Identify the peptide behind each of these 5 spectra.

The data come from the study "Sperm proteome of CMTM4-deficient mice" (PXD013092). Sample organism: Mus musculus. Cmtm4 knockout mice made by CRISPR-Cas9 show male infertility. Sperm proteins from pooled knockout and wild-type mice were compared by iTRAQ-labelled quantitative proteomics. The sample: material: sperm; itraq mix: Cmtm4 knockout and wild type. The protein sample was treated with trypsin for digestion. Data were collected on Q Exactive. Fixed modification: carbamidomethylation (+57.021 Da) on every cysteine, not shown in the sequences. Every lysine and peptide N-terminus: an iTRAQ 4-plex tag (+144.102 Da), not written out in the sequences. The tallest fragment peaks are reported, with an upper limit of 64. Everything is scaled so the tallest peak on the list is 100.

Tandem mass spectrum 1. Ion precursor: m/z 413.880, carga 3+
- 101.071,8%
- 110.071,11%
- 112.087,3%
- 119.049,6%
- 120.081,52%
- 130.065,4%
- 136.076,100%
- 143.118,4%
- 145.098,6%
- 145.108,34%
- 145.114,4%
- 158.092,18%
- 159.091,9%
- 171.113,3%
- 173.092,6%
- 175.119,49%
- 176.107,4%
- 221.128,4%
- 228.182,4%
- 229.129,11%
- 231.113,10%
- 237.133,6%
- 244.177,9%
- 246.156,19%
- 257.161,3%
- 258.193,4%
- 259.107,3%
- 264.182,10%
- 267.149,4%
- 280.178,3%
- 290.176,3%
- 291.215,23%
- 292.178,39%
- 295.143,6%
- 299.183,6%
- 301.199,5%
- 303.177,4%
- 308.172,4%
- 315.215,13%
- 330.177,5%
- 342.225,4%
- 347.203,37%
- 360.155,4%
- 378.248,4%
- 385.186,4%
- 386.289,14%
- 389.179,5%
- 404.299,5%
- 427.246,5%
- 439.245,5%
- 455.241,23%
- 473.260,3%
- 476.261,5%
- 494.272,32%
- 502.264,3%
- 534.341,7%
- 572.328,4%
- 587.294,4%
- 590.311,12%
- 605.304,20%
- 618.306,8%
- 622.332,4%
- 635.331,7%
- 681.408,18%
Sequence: FYYQFTAR
How sure: 0.99
Molecular formula: C58[13C]3H82N13[15N]O14
Theoretical neutral mass: 1238.6206 Da
Backbone bonds with an ion: 7 of 7
Protein match: Zona pellucida-binding protein 1 (Zpbp, Q62522)
Taxon: Mus musculus
Precursor neutral mass: 1238.618 Da
Identified fragments:
- 101.071,8% Imm-Q
- 110.071,11% unassigned
- 112.087,3% Imm-R-NH3
- 119.049,6% unassigned
- 120.081,52% Imm-F
- 130.065,4% unassigned
- 136.076,100% Imm-Y
- 143.118,4% unassigned
- 145.098,6% int. TA-CO
- 145.108,34% intact tag
- 145.114,4% unassigned
- 158.092,18% y_1-NH3
- 159.091,9% unassigned
- 171.113,3% unassigned
- 173.092,6% int. TA
- 175.119,49% y_1
- 176.107,4% unassigned
- 221.128,4% unassigned
- 228.182,4% unassigned
- 229.129,11% y_2-NH3
- 231.113,10% unassigned
- 237.133,6% unassigned
- 244.177,9% unassigned
- 246.156,19% y_2
- 257.161,3% unassigned
- 258.193,4% unassigned
- 259.107,3% unassigned
- 264.182,10% a_1
- 267.149,4% unassigned
- 280.178,3% unassigned
- 290.176,3% unassigned
- 291.215,23% unassigned
- 292.178,39% b_1
- 295.143,6% unassigned
- 299.183,6% unassigned
- 301.199,5% unassigned
- 303.177,4% unassigned
- 308.172,4% unassigned
- 315.215,13% unassigned
- 330.177,5% y_3-NH3
- 342.225,4% unassigned
- 347.203,37% y_3
- 360.155,4% unassigned
- 378.248,4% unassigned
- 385.186,4% unassigned
- 386.289,14% unassigned
- 389.179,5% unassigned
- 404.299,5% unassigned
- 427.246,5% a_2
- 439.245,5% unassigned
- 455.241,23% b_2
- 473.260,3% unassigned
- 476.261,5% y_4-H2O
- 494.272,32% y_4
- 502.264,3% unassigned
- 534.341,7% unassigned
- 572.328,4% unassigned
- 587.294,4% unassigned
- 590.311,12% a_3
- 605.304,20% y_5-NH3
- 618.306,8% b_3
- 622.332,4% y_5
- 635.331,7% unassigned
- 681.408,18% unassigned

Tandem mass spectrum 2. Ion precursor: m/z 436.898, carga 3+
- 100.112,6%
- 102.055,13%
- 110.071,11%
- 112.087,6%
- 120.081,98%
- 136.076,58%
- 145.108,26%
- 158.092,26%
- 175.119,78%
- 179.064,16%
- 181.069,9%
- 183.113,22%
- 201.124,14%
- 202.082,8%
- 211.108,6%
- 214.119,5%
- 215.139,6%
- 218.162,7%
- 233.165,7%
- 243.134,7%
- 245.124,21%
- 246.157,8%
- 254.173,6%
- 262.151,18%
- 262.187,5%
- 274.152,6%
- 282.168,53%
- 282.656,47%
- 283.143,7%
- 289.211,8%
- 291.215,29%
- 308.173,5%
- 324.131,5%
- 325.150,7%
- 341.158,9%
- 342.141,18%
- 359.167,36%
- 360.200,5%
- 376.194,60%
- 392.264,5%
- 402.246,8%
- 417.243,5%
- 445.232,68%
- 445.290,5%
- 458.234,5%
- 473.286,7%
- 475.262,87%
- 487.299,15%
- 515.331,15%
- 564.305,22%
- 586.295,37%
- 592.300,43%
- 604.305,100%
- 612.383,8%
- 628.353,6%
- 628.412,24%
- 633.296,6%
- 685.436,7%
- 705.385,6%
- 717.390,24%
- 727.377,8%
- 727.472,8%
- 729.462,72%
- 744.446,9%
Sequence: HYFIEVNSR
How sure: 0.99
Molecular formula: C57[13C]3H89N16[15N]O16
Theoretical neutral mass: 1307.6744 Da
Backbone bonds with an ion: 8 of 8
Precursor neutral mass: 1307.672 Da
Identified fragments:
- 100.112,6% unassigned
- 102.055,13% Imm-E
- 110.071,11% Imm-H
- 112.087,6% Imm-R-NH3
- 120.081,98% Imm-F
- 136.076,58% Imm-Y
- 145.108,26% intact tag
- 158.092,26% y_1-NH3
- 175.119,78% y_1
- 179.064,16% unassigned
- 181.069,9% unassigned
- 183.113,22% unassigned
- 201.124,14% unassigned
- 202.082,8% int. NS
- 211.108,6% unassigned
- 214.119,5% int. VN
- 215.139,6% int. IE-CO
- 218.162,7% unassigned
- 233.165,7% unassigned
- 243.134,7% int. IE
- 245.124,21% y_2-NH3
- 246.157,8% unassigned
- 254.173,6% a_1
- 262.151,18% y_2
- 262.187,5% unassigned
- 274.152,6% unassigned
- 282.168,53% b_1
- 282.656,47% unassigned
- 283.143,7% unassigned
- 289.211,8% unassigned
- 291.215,29% unassigned
- 308.173,5% unassigned
- 324.131,5% unassigned
- 325.150,7% unassigned
- 341.158,9% unassigned
- 342.141,18% unassigned
- 359.167,36% y_3-NH3
- 360.200,5% unassigned
- 376.194,60% y_3
- 392.264,5% unassigned
- 402.246,8% unassigned
- 417.243,5% unassigned
- 445.232,68% b_2
- 445.290,5% unassigned
- 458.234,5% y_4-NH3
- 473.286,7% unassigned
- 475.262,87% y_4
- 487.299,15% unassigned
- 515.331,15% unassigned
- 564.305,22% a_3
- 586.295,37% y_5-H2O
- 592.300,43% b_3
- 604.305,100% y_5
- 612.383,8% unassigned
- 628.353,6% unassigned
- 628.412,24% unassigned
- 633.296,6% unassigned
- 685.436,7% unassigned
- 705.385,6% b_4
- 717.390,24% y_6
- 727.377,8% unassigned
- 727.472,8% unassigned
- 729.462,72% unassigned
- 744.446,9% unassigned

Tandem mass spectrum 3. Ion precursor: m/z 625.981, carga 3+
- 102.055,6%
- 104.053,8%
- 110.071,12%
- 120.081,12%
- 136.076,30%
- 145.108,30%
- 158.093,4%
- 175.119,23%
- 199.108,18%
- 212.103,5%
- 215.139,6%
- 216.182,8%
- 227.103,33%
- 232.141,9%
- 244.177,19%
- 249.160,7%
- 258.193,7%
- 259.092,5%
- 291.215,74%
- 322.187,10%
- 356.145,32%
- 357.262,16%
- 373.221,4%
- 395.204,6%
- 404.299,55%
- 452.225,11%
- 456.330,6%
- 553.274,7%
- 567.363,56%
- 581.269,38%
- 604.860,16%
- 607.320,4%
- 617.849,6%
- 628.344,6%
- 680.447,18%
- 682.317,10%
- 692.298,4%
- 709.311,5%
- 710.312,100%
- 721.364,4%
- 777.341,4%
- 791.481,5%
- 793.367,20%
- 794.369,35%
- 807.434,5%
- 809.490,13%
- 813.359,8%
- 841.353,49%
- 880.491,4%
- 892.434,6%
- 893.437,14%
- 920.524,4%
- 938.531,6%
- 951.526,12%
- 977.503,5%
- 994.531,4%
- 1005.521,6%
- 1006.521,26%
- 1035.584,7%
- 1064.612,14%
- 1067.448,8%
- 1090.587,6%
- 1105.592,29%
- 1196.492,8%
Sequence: SYGEEMPEEIYLK
How sure: 0.99
Molecular formula: C79[13C]6H130N16[15N]2O27S
Theoretical neutral mass: 1874.9216 Da
Backbone bonds with an ion: 12 of 12
Protein match: Dynein axonemal heavy chain 17 (Dnah17, Q69Z23)
Taxon: Mus musculus
Precursor neutral mass: 1874.921 Da
Identified fragments:
- 102.055,6% Imm-E
- 104.053,8% Imm-M
- 110.071,12% unassigned
- 120.081,12% unassigned
- 136.076,30% Imm-Y
- 145.108,30% intact tag
- 158.093,4% unassigned
- 175.119,23% unassigned
- 199.108,18% int. PE-CO
- 212.103,5% unassigned
- 215.139,6% unassigned
- 216.182,8% unassigned
- 227.103,33% int. PE
- 232.141,9% b_1
- 244.177,19% unassigned
- 249.160,7% unassigned
- 258.193,7% unassigned
- 259.092,5% int. EE
- 291.215,74% y_1
- 322.187,10% unassigned
- 356.145,32% int. PEE
- 357.262,16% unassigned
- 373.221,4% unassigned
- 395.204,6% b_2
- 404.299,55% y_2
- 452.225,11% b_3
- 456.330,6% unassigned
- 553.274,7% a_4
- 567.363,56% y_3
- 581.269,38% b_4
- 604.860,16% unassigned
- 607.320,4% unassigned
- 617.849,6% unassigned
- 628.344,6% unassigned
- 680.447,18% y_4
- 682.317,10% a_5
- 692.298,4% b_5-H2O
- 709.311,5% unassigned
- 710.312,100% b_5
- 721.364,4% unassigned
- 777.341,4% unassigned
- 791.481,5% y_5-H2O
- 793.367,20% unassigned
- 794.369,35% unassigned
- 807.434,5% unassigned
- 809.490,13% y_5
- 813.359,8% a_6
- 841.353,49% b_6
- 880.491,4% unassigned
- 892.434,6% unassigned
- 893.437,14% unassigned
- 920.524,4% y_6-H2O
- 938.531,6% y_6
- 951.526,12% unassigned
- 977.503,5% unassigned
- 994.531,4% unassigned
- 1005.521,6% unassigned
- 1006.521,26% unassigned
- 1035.584,7% y_7
- 1064.612,14% unassigned
- 1067.448,8% b_8
- 1090.587,6% unassigned
- 1105.592,29% unassigned
- 1196.492,8% b_9

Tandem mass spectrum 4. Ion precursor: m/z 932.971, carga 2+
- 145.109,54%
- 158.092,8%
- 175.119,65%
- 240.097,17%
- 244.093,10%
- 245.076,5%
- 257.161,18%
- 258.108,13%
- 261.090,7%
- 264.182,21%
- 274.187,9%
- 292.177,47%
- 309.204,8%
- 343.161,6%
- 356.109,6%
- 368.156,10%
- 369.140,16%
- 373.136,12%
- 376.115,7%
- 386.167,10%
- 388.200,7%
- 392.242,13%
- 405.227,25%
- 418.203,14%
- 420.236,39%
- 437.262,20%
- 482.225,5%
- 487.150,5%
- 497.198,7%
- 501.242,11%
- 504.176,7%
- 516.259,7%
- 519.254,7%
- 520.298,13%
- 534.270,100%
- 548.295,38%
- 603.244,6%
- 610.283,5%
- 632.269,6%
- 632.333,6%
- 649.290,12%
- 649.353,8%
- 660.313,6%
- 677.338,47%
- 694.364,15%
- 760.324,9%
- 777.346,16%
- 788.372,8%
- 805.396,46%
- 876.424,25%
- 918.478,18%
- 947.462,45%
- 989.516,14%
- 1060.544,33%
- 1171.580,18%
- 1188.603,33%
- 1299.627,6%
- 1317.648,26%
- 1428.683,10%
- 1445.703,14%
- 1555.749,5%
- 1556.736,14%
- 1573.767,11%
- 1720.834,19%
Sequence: FQQEQLAVQDEMVR
How sure: 0.99
Molecular formula: C77[13C]3H129N22[15N]O26S
Theoretical neutral mass: 1863.9271 Da
Backbone bonds with an ion: 11 of 13
Protein match: MICOS complex subunit Mic25 (Chchd6, Q91VN4)
Taxon: Mus musculus
Precursor neutral mass: 1863.927 Da
Identified fragments:
- 145.109,54% intact tag
- 158.092,8% y_1-NH3
- 175.119,65% y_1
- 240.097,17% int. QE-H2O
- 244.093,10% int. QD
- 245.076,5% int. DE
- 257.161,18% y_2-NH3
- 258.108,13% int. QE
- 261.090,7% int. EM
- 264.182,21% a_1
- 274.187,9% y_2
- 292.177,47% b_1
- 309.204,8% unassigned
- 343.161,6% int. VQD
- 356.109,6% unassigned
- 368.156,10% int. QQE-H2O
- 369.140,16% unassigned
- 373.136,12% int. QDE
- 376.115,7% int. DEM
- 386.167,10% int. QQE
- 388.200,7% y_3-NH3
- 392.242,13% a_2
- 405.227,25% y_3
- 418.203,14% unassigned
- 420.236,39% b_2
- 437.262,20% unassigned
- 482.225,5% unassigned
- 487.150,5% unassigned
- 497.198,7% unassigned
- 501.242,11% unassigned
- 504.176,7% int. QDEM
- 516.259,7% y_4-H2O
- 519.254,7% unassigned
- 520.298,13% a_3
- 534.270,100% y_4
- 548.295,38% b_3
- 603.244,6% unassigned
- 610.283,5% unassigned
- 632.269,6% y_5-NH3
- 632.333,6% unassigned
- 649.290,12% unassigned
- 649.353,8% unassigned
- 660.313,6% b_4-NH3
- 677.338,47% b_4
- 694.364,15% unassigned
- 760.324,9% y_6-NH3
- 777.346,16% unassigned
- 788.372,8% b_5-NH3
- 805.396,46% b_5
- 876.424,25% y_7
- 918.478,18% b_6
- 947.462,45% y_8
- 989.516,14% b_7
- 1060.544,33% y_9
- 1171.580,18% y_10-NH3
- 1188.603,33% y_10
- 1299.627,6% y_11-H2O
- 1317.648,26% y_11
- 1428.683,10% y_12-NH3
- 1445.703,14% y_12
- 1555.749,5% y_13-H2O
- 1556.736,14% y_13-NH3
- 1573.767,11% y_13
- 1720.834,19% unassigned

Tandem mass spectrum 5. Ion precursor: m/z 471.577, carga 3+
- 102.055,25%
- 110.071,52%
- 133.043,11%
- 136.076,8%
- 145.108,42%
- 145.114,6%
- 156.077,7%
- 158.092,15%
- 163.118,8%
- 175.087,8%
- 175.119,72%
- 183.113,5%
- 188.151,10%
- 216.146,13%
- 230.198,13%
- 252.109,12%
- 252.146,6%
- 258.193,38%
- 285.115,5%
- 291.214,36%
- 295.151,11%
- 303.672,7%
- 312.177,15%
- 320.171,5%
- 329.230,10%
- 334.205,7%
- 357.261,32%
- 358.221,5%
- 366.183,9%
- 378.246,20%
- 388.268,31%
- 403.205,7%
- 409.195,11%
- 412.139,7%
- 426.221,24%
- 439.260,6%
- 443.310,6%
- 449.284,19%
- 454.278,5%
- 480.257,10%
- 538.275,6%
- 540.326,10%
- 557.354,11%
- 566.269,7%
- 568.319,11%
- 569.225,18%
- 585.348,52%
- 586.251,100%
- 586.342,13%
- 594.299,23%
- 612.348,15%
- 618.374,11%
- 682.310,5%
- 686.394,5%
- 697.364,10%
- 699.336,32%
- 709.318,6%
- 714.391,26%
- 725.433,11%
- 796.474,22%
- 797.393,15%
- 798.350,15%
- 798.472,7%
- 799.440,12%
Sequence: IVNNEICNHR
How sure: 0.99
Molecular formula: C55[13C]3H97N20[15N]O18S
Theoretical neutral mass: 1411.7112 Da
Backbone bonds with an ion: 8 of 9
Protein match: Serine protease 46 (Prss46, Q5M8S2)
Taxon: Mus musculus
Precursor neutral mass: 1411.709 Da
Identified fragments:
- 102.055,25% Imm-E
- 110.071,52% Imm-H
- 133.043,11% Imm-C(cam)
- 136.076,8% unassigned
- 145.108,42% intact tag
- 145.114,6% unassigned
- 156.077,7% unassigned
- 158.092,15% y_1-NH3
- 163.118,8% unassigned
- 175.087,8% unassigned
- 175.119,72% y_1
- 183.113,5% unassigned
- 188.151,10% unassigned
- 216.146,13% unassigned
- 230.198,13% a_1
- 252.109,12% int. NH
- 252.146,6% unassigned
- 258.193,38% b_1
- 285.115,5% y_4-NH3++
- 291.214,36% unassigned
- 295.151,11% y_2-NH3
- 303.672,7% unassigned
- 312.177,15% y_2
- 320.171,5% unassigned
- 329.230,10% unassigned
- 334.205,7% unassigned
- 357.261,32% b_2
- 358.221,5% unassigned
- 366.183,9% unassigned
- 378.246,20% unassigned
- 388.268,31% unassigned
- 403.205,7% unassigned
- 409.195,11% y_3-NH3
- 412.139,7% int. CNH
- 426.221,24% y_3
- 439.260,6% unassigned
- 443.310,6% a_3
- 449.284,19% unassigned
- 454.278,5% b_3-NH3
- 480.257,10% unassigned
- 538.275,6% unassigned
- 540.326,10% unassigned
- 557.354,11% a_4
- 566.269,7% unassigned
- 568.319,11% b_4-NH3
- 569.225,18% y_4-NH3
- 585.348,52% b_4
- 586.251,100% y_4
- 586.342,13% unassigned
- 594.299,23% unassigned
- 612.348,15% unassigned
- 618.374,11% unassigned
- 682.310,5% y_5-NH3
- 686.394,5% a_5
- 697.364,10% b_5-NH3
- 699.336,32% y_5
- 709.318,6% unassigned
- 714.391,26% b_5
- 725.433,11% unassigned
- 796.474,22% unassigned
- 797.393,15% unassigned
- 798.350,15% unassigned
- 798.472,7% unassigned
- 799.440,12% unassigned